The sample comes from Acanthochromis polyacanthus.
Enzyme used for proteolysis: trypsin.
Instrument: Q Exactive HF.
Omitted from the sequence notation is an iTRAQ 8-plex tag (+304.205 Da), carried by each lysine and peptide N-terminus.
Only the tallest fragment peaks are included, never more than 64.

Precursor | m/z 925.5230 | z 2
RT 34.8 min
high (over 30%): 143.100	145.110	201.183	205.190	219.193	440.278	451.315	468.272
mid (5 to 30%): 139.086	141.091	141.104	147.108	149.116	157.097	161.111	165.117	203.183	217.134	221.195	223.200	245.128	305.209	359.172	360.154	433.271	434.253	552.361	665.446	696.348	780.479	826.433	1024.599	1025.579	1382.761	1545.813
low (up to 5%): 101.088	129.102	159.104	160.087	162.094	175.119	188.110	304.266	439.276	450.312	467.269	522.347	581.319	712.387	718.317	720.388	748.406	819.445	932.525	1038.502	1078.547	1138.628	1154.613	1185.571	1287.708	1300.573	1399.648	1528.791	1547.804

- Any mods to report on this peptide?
  No, none to report.

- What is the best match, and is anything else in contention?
  1) YPFNPFDLTK 90%

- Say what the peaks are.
  451.315: y1, 552.361: y2, 665.446: y3, 780.479: y4, 1024.599: y6, 1138.628: y7, 1382.761: y9, 468.272: b1, 712.387: b3, 826.433: b4, 1185.571: b7, 440.278: a1, 360.154: int PFD, 718.317: int PFNPFD, 305.209: tag ion

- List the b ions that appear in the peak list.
  b1, b3, b4 and b7.

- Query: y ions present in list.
  y1, y2, y3, y4, y6, y7 and y9.

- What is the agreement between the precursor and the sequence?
  With a calculated m/z of 925.5190, the error comes to +4.3 ppm.

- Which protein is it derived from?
  Catalase (A0A3Q1GE11), residues 292 to 301; the same sequence is also encoded elsewhere (other genes: 1).